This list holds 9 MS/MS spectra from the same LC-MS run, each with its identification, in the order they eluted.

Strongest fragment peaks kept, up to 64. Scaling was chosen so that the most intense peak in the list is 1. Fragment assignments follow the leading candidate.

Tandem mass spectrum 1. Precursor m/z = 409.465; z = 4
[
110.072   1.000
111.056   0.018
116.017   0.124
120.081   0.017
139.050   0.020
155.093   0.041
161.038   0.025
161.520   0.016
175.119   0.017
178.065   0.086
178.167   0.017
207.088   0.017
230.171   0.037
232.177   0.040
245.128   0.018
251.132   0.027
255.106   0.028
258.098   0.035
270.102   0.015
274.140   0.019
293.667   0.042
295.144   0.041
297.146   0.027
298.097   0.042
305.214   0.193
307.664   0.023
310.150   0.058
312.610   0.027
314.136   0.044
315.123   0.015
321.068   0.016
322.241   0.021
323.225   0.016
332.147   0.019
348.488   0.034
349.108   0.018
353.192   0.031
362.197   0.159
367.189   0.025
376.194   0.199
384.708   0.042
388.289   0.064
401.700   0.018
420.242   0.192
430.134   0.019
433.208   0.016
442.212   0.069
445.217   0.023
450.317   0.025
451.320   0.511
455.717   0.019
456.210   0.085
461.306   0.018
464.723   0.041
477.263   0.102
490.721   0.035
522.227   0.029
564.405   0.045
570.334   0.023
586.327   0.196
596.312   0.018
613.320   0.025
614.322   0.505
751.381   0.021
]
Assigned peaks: 110.072 is immonium H | 451.320 is y1 | 614.322 is b3 | 376.194 is b4 2+ | 586.327 is a3 | 305.214 is tag ion | 420.242 is b1 | 477.263 is b2 | 456.210 is b5 2+ | 564.405 is y2 | 298.097 is internal HC(+57.02) | 251.132 is b4 3+ | 367.189 is b4-H2O 2+ | 307.664 is b3 2+ | 751.381 is b4 | 332.147 is internal GHH | 596.312 is b3-H2O | 321.068 is internal C(+57.02)C(+57.02) | 270.102 is internal HC(+57.02)-CO
Candidates, best first: {"(+304.21)-DGHHC(+57.02)C(+57.02)LK(+304.21)": "confident, 99%"}
Calculated mass: 1633.8314 Da
Backbone bonds with an ion: 7 of 7
Organism: Homo sapiens
Order taken from the database: none

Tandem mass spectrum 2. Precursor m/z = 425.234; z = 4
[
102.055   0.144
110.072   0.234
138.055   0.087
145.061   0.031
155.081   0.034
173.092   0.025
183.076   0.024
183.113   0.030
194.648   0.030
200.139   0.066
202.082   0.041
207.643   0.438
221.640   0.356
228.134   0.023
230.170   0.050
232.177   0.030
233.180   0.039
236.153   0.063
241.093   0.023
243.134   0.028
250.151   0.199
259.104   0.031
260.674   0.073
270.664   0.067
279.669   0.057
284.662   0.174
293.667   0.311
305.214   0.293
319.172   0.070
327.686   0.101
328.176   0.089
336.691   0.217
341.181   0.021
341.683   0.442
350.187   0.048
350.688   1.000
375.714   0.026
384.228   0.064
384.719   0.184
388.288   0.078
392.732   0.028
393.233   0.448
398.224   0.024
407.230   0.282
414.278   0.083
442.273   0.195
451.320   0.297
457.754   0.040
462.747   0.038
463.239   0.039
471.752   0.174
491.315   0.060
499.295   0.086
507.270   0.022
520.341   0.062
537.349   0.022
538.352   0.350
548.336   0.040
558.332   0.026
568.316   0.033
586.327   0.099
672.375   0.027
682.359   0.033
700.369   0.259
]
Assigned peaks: 350.688 is b4 2+ | 341.683 is b4-H2O 2+ | 221.640 is b1 2+ | 538.352 is y2 | 293.667 is b3 2+ | 451.320 is y1 | 305.214 is tag ion | 407.230 is b5 2+ | 700.369 is b4 | 110.072 is immonium H | 250.151 is b2 2+ | 442.273 is b1 | 284.662 is b3-H2O 2+ | 471.752 is b6 2+ | 102.055 is immonium E | 586.327 is b3 | 499.295 is b2 | 414.278 is a1 | 260.674 is y2-H2O 2+ | 200.139 is internal NI-CO | 520.341 is y2-H2O | 202.082 is internal SN | 463.239 is b6-NH3 2+ | 462.747 is b6-H2O 2+ | 568.316 is b3-H2O | 682.359 is b4-H2O | 145.061 is internal GS | 259.104 is internal GSN | 243.134 is internal IE | 672.375 is a4 | 558.332 is a3 | 398.224 is b5-H2O 2+ | 228.134 is internal NI | 241.093 is internal GSN-H2O | 507.270 is b7 2+
Candidates, best first: {"(+304.21)-HGSNIEAM(+15.99)SK(+304.21)": "confident, 99%"}
Calculated mass: 1696.9064 Da
Backbone bonds with an ion: 9 of 9
Organism: Homo sapiens
Order taken from the database: none

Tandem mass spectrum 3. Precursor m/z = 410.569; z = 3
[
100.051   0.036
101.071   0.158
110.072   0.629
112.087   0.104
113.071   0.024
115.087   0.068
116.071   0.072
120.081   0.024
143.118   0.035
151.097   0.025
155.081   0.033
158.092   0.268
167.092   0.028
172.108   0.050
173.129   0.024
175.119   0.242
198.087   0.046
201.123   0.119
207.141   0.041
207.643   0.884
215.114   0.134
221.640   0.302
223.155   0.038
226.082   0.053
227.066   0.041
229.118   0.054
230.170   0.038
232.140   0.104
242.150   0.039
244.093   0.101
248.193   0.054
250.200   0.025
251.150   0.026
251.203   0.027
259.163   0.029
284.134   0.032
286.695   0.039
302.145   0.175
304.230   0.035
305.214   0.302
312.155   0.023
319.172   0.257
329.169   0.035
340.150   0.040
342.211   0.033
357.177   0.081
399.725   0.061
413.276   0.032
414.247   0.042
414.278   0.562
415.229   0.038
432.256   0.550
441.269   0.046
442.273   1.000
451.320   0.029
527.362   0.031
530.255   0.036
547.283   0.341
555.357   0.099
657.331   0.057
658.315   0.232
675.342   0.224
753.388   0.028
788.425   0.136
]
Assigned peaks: 442.273 is b1 | 110.072 is immonium H | 414.278 is a1 | 432.256 is y4 | 547.283 is y5 | 305.214 is tag ion | 221.640 is b1 2+ | 158.092 is y1-NH3 | 319.172 is y3 | 175.119 is y1 | 658.315 is y6-NH3 | 675.342 is y6 | 302.145 is y3-NH3 | 101.071 is immonium Q | 788.425 is y7 | 215.114 is y2-NH3 | 201.123 is internal LS | 112.087 is immonium R-NH3 | 232.140 is y2 | 244.093 is internal QD | 555.357 is b2 | 357.177 is internal LQD | 399.725 is b4 2+ | 657.331 is y6-H2O | 229.118 is internal DL | 414.247 is y4-H2O | 242.150 is internal LQ | 415.229 is y4-NH3 | 530.255 is y5-NH3 | 329.169 is y6-H2O 2+ | 342.211 is b3 2+ | 527.362 is a2 | 173.129 is internal LS-CO
Candidates, best first: {"(+304.21)-HLQDLSGR": "confident, 99%"}
Calculated mass: 1228.6849 Da
Backbone bonds with an ion: 7 of 7
Organism: Homo sapiens
Order taken from the database: none

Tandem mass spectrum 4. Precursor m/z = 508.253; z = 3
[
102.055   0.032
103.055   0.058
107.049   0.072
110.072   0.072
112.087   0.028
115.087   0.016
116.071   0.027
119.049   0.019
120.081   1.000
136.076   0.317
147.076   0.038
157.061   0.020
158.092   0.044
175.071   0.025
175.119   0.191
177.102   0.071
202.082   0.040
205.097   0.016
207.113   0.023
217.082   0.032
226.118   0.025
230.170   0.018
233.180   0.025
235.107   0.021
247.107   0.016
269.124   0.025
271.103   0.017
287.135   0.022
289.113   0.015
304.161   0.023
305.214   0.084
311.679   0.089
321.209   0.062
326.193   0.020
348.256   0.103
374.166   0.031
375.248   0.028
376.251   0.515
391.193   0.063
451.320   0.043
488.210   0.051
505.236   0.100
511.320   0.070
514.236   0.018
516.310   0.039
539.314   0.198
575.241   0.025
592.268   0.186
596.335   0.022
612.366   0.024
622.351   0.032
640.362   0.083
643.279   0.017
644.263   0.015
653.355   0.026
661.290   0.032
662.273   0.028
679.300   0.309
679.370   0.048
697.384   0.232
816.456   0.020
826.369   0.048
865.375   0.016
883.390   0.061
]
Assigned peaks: 120.081 is immonium F | 376.251 is b1 | 136.076 is immonium Y | 679.300 is y6 | 697.384 is b4 | 539.314 is b2 | 175.119 is y1 | 592.268 is y5 | 348.256 is a1 | 505.236 is y4 | 305.214 is tag ion | 640.362 is b3 | 177.102 is internal GF-CO | 511.320 is a2 | 391.193 is y3 | 883.390 is y8 | 488.210 is y4-NH3 | 826.369 is y7 | 679.370 is b4-H2O | 158.092 is y1-NH3 | 202.082 is internal SN | 147.076 is internal SS-CO | 217.082 is internal SE | 102.055 is immonium E | 622.351 is b3-H2O | 661.290 is y6-H2O | 374.166 is y3-NH3 | 662.273 is y6-NH3 | 112.087 is immonium R-NH3 | 175.071 is internal SS | 575.241 is y5-NH3 | 612.366 is a3 | 207.113 is internal FS-CO | 304.161 is y2 | 287.135 is y2-NH3 | 235.107 is internal FS | 157.061 is internal SS-H2O | 271.103 is internal SSN-H2O | 205.097 is internal GF | 865.375 is y8-H2O | 289.113 is internal SSN
Candidates, best first: {"(+304.21)-AYTGFSSNSER": "confident, 99%"}
Calculated mass: 1521.7384 Da
Backbone bonds with an ion: 10 of 10
Organism: Homo sapiens
Order taken from the database: none

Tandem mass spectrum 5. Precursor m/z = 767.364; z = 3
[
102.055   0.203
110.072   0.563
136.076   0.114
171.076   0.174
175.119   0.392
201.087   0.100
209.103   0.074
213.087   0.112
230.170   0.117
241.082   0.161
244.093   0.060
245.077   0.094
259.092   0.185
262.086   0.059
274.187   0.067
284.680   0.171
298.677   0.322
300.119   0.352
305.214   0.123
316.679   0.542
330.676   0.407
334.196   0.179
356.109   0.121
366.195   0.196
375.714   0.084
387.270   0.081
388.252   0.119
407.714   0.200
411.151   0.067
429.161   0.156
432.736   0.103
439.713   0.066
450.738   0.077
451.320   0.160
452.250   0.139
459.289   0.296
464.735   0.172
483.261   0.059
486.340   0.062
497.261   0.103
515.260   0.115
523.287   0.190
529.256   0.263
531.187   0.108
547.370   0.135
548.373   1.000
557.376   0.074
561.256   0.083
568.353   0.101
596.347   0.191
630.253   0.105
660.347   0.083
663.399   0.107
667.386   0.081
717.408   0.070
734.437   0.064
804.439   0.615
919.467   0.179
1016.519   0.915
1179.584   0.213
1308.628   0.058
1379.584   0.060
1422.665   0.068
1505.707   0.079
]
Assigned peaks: 1016.519 is y9 | 804.439 is y7 | 110.072 is immonium H | 330.676 is b3 2+ | 175.119 is y1 | 300.119 is internal PDS | 459.289 is b2-CH4SO | 1179.584 is y10 | 102.055 is immonium E | 366.195 is b4 2+ | 596.347 is b3-CH4SO | 523.287 is b2 | 919.467 is y8 | 452.250 is b1 | 305.214 is tag ion | 136.076 is immonium Y | 531.187 is internal PDSC(+57.02)A | 630.253 is internal PDSC(+57.02)AV | 561.256 is b7 2+ | 660.347 is b3 | 387.270 is y3 | 667.386 is b4-CH4SO | 1505.707 is y13-CH4SO | 557.376 is y5 | 717.408 is y6 | 1422.665 is y12 | 274.187 is y2 | 439.713 is b5 2+ | 486.340 is y4 | 1308.628 is y11
Candidates, best first: {"(+304.21)-M(+15.99)AHAM(+15.99)NEYPDSC(+57.02)AVLVR": "confident, 99%"}
Calculated mass: 2299.0720 Da
Backbone bonds with an ion: 16 of 16
Organism: Homo sapiens
Order taken from the database: none

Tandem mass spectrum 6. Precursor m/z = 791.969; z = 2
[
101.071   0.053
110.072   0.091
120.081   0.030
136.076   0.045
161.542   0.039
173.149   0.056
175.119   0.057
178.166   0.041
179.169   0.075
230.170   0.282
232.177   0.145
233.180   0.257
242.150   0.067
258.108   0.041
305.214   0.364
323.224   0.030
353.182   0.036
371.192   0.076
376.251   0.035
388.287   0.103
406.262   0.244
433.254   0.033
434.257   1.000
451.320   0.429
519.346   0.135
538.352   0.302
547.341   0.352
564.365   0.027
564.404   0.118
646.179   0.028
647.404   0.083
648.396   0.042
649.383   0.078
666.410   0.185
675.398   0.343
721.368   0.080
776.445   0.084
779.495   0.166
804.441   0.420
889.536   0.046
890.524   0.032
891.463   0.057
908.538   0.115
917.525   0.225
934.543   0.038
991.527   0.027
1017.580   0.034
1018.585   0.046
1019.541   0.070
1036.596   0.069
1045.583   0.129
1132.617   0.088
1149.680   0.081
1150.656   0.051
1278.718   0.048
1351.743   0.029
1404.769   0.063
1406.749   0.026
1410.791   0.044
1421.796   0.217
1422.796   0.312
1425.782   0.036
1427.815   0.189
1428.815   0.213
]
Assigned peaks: 434.257 is b1 | 451.320 is y1 | 804.441 is b4 | 305.214 is tag ion | 547.341 is b2 | 675.398 is b3 | 538.352 is y2 | 406.262 is a1 | 917.525 is b5 | 666.410 is y3 | 779.495 is y4 | 519.346 is a2 | 1045.583 is b6 | 908.538 is y5 | 1132.617 is b7 | 776.445 is a4 | 647.404 is a3 | 1149.680 is y7 | 649.383 is y3-NH3 | 371.192 is internal IQE | 1036.596 is y6 | 242.150 is internal IQ | 101.071 is immonium Q | 1018.585 is y6-H2O | 889.536 is a5 | 648.396 is y3-H2O | 258.108 is internal QE | 353.182 is internal IQE-H2O | 890.524 is y5-H2O
Candidates, best first: {"(+304.21)-EIQELQSK(+304.21)": "fairly confident, 90%"}
Calculated mass: 1581.9223 Da
Backbone bonds with an ion: 7 of 7
Order taken from the database: none

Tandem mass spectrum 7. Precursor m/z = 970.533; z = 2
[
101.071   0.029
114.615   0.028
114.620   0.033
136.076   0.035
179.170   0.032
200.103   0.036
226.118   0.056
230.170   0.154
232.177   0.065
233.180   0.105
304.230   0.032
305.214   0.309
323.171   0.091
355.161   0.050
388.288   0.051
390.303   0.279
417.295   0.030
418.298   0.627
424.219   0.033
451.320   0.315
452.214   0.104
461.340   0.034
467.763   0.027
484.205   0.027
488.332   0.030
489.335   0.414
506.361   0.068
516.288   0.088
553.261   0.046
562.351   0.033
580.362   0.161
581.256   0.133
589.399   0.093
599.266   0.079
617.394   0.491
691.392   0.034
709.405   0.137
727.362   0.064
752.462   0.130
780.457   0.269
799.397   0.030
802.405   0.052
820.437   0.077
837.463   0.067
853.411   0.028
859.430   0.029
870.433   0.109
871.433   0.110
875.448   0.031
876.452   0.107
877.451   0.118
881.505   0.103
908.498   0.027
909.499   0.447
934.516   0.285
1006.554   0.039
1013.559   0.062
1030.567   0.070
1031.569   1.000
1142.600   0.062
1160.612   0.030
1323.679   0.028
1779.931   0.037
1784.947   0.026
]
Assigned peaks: 1031.569 is y6 | 418.298 is b1 | 617.394 is b3 | 909.499 is b5 | 489.335 is b2 | 451.320 is y1 | 305.214 is tag ion | 934.516 is y5 | 390.303 is a1 | 780.457 is b4 | 580.362 is y2 | 709.405 is y3 | 581.256 is internal PPQEE | 752.462 is a4 | 452.214 is internal EPPQ | 881.505 is a5 | 589.399 is a3 | 323.171 is internal PPQ | 516.288 is y6 2+ | 820.437 is y4-NH3 | 837.463 is y4 | 1142.600 is y7-H2O | 1013.559 is y6-H2O | 226.118 is internal PQ | 355.161 is internal PQE | 1006.554 is b6 | 200.103 is internal AQ | 136.076 is immonium Y | 691.392 is y3-H2O | 461.340 is a2 | 562.351 is y2-H2O | 1160.612 is y7 | 101.071 is immonium Q | 1323.679 is y8 | 467.763 is y5 2+ | 484.205 is internal PQEE
Candidates, best first: {"(+304.21)-LAQYEPPQEEK(+304.21)": "confident, 99%"}
Calculated mass: 1939.0548 Da
Backbone bonds with an ion: 10 of 10
Organism: Homo sapiens
Order taken from the database: none

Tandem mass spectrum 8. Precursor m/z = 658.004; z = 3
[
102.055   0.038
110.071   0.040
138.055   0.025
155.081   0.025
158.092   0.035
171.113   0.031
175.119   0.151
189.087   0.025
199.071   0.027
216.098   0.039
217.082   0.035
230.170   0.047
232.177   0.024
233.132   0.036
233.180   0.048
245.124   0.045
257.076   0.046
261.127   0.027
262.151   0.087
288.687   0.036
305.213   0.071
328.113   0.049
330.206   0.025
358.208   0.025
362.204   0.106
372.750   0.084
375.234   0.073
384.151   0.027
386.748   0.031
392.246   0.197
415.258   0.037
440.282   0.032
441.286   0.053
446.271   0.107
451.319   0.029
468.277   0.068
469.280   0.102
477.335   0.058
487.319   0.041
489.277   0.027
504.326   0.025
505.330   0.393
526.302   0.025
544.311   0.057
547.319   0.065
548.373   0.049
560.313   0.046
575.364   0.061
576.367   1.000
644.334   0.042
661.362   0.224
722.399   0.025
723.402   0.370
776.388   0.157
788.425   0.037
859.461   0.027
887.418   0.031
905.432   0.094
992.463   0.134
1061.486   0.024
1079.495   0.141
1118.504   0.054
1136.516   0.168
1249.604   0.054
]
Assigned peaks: 576.367 is b3 | 505.330 is b2 | 723.402 is b4 | 661.362 is y6 | 392.246 is b1 | 1136.516 is y11 | 776.388 is y7 | 175.119 is y1 | 1079.495 is y10 | 992.463 is y9 | 446.271 is y4 | 905.432 is y8 | 262.151 is y2 | 375.234 is y3 | 305.213 is tag ion | 547.319 is y5 | 477.335 is a2 | 1249.604 is y12 | 1118.504 is y11-H2O | 548.373 is a3 | 245.124 is y2-NH3 | 644.334 is y6-NH3 | 487.319 is b2-H2O | 216.098 is internal NT | 102.055 is immonium E | 233.132 is internal M(+15.99)L-CO | 217.082 is internal SE | 158.092 is y1-NH3 | 171.113 is internal LG | 887.418 is y8-H2O | 261.127 is internal M(+15.99)L | 199.071 is internal SE-H2O | 358.208 is y3-NH3 | 189.087 is internal SE-CO | 1061.486 is y10-H2O
Candidates, best first: {"(+304.21)-SLAM(+15.99)LGSSEDNTALSR": "confident, 99%"}
Calculated mass: 1970.9904 Da
Backbone bonds with an ion: 15 of 15
Organism: Homo sapiens
Order taken from the database: none

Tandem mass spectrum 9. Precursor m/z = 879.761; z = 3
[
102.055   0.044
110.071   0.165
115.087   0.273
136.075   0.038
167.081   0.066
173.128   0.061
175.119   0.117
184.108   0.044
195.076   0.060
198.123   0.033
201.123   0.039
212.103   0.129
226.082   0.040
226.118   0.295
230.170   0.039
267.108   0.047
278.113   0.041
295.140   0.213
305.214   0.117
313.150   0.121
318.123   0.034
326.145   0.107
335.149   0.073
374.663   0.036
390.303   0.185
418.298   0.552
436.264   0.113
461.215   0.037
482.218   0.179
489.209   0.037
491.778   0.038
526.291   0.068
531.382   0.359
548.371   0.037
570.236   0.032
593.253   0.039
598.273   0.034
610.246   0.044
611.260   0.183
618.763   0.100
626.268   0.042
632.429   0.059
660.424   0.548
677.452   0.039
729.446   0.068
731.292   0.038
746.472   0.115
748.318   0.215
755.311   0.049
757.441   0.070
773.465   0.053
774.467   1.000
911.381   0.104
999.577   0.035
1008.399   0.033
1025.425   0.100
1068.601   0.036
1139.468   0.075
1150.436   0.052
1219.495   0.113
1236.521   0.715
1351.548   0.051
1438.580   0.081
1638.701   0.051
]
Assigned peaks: 774.467 is b4 | 1236.521 is y9 | 418.298 is b1 | 660.424 is b3 | 531.382 is b2 | 226.118 is internal PQ | 748.318 is y5 | 295.140 is internal PQS-H2O | 390.303 is a1 | 611.260 is y4 | 482.218 is y3 | 110.071 is immonium H | 212.103 is internal NP | 313.150 is internal PQS | 175.119 is y1 | 305.214 is tag ion | 746.472 is a4 | 1219.495 is y9-NH3 | 326.145 is internal PNN | 911.381 is y6 | 1025.425 is y7 | 618.763 is y9 2+ | 1438.580 is y11 | 1139.468 is y8 | 335.149 is y2 | 757.441 is b4-NH3 | 173.128 is internal SL-CO | 632.429 is a3 | 1351.548 is y10 | 1638.701 is y13 | 755.311 is internal PNNYHE | 267.108 is internal HE | 102.055 is immonium E | 184.108 is internal NP-CO | 610.246 is y9-NH3 2+ | 626.268 is internal PNNYH | 278.113 is internal NY | 201.123 is internal SL | 593.253 is y4-H2O | 136.075 is immonium Y | 731.292 is y5-NH3 | 489.209 is internal PNNY | 374.663 is y5 2+ | 1068.601 is b7-H2O | 999.577 is b6 | 318.123 is y2-NH3 | 1008.399 is y7-NH3 | 198.123 is internal PQ-CO | 570.236 is y8 2+
Candidates, best first: {"(+304.21)-ILENPQSLSDPNNYHEFC(+57.02)R": "confident, 99%"}
Calculated mass: 2636.2614 Da
Backbone bonds with an ion: 16 of 18
Organism: Homo sapiens
Order taken from the database: P5-Q6, S7-L8

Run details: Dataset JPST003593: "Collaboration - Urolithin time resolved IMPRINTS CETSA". The biological material was derived from Homo sapiens. Time-resolved IMPRINTS-CETSA was used to profile changes in protein thermal stability and abundance in HEK293 cells treated with urolithin. Cells from three biological replicates treated with DMSO or urolithin for 30 min, 2 h, 6 h and 12 h were heated and multiplexed with TMT16 labels, and each multiplex was fractionated before LC-MS. The protein sample was treated with trypsin for digestion. Spectra were recorded on Q Exactive using HCD fragmentation.